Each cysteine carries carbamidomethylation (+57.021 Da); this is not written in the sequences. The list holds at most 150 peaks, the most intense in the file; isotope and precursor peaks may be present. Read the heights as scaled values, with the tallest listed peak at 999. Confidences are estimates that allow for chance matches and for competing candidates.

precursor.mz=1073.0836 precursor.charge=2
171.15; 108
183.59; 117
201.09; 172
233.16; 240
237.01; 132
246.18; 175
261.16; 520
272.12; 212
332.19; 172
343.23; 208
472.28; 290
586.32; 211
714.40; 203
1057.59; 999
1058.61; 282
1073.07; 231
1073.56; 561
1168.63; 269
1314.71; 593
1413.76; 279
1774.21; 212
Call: FLAEASLVEQPFVKNPEVK (confidence 90%)
PTMs: none
Chemical formula: C100H157N23O29
Theoretical neutral mass: 2144.1518 Da
Intensity explained: 74%
Backbone bonds with an ion: 9 of 18
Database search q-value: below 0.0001
Taxon: Pseudomonas aeruginosa
Observed mass: 2144.153 Da
Order not fixed by the main ion series: F1-L2, E4-L7, E9-Q10, P11-V13, P16-E17, V18-K19
Fragment annotation: 201.09 = internal AE, 233.16 = a_2, 246.18 = y_2, 261.16 = b_2, 272.12 = internal AEA, 332.19 = b_3, 472.28 = y_4, 586.32 = y_5, 714.40 = y_6, 1057.59 = y_9, 1073.07 = prec^2, 1168.63 = y_10-NH3, 1314.71 = y_11, 1413.76 = y_12

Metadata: The biological material was derived from Pseudomonas aeruginosa PAO1. Proteomic study of how zinc availability affects Pseudomonas aeruginosa, comparing cultures grown in M9 minimal medium with or without 14.2 µM added Zn2+. Strain MPAO1 and a cntM knockout unable to make the zinc-complexing metabolite pseudopaline were used, with biological triplicates analysed by both DDA and DIA. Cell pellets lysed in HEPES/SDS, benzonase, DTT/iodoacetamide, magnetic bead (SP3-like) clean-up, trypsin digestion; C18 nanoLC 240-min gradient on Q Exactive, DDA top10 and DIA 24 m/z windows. Sample conditions: material: cells; medium: M9 minimal medium; time: 16 h (mid-log phase). Proteins were subjected to digestion with trypsin. Mass spectrometer used: Q Exactive.